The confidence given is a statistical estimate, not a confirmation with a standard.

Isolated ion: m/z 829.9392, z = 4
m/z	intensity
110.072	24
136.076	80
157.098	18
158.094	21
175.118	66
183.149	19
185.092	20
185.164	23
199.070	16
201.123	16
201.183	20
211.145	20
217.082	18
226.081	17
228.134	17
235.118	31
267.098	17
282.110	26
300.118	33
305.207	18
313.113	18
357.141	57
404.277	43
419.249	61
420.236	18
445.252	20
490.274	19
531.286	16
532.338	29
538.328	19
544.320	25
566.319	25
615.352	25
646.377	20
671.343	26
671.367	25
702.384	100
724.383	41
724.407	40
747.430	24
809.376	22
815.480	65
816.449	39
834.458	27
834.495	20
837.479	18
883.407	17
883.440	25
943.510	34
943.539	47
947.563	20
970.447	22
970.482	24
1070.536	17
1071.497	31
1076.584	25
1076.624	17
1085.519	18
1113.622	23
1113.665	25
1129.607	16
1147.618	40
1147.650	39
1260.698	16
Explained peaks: y1 = 175.118 | y4 = 445.252 | y5 = 544.320 | y6 = 615.352 | y7 = 702.384 | y8 = 815.480 | y9 = 943.539 | y11 = 1113.622 | b1 = 404.277 | b2 = 532.338 | b3 = 646.377 | b4 = 747.430 | b5 = 834.458 | b6 = 947.563 | b7 = 1076.584 | b8 = 1147.618 | b9 = 1260.698 | y1-NH3 = 158.094 | y19-H2O++ = 970.482 | b5-H2O = 816.449 | b8-H2O = 1129.607
Match: (itraq8)-VQNTSLEAIVQNASSDNQGIQLSAVQAAR
Estimated probability: 99%
Elemental formula: C131[13C]7H234N43[15N]O50
Precursor error: -1.5 ppm
Bonds covered: 17 of 28
Precursor neutral mass: 3315.728 Da
Order not shown by the fragments: V10-Q18, G19-I20, Q26-A28

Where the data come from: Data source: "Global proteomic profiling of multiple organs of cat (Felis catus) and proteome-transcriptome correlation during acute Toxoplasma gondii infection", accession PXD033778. Sample: Felis catus. Sample details: time: 7 days post-infection. The proteins were cleaved with trypsin. Instrument | TripleTOF 5600.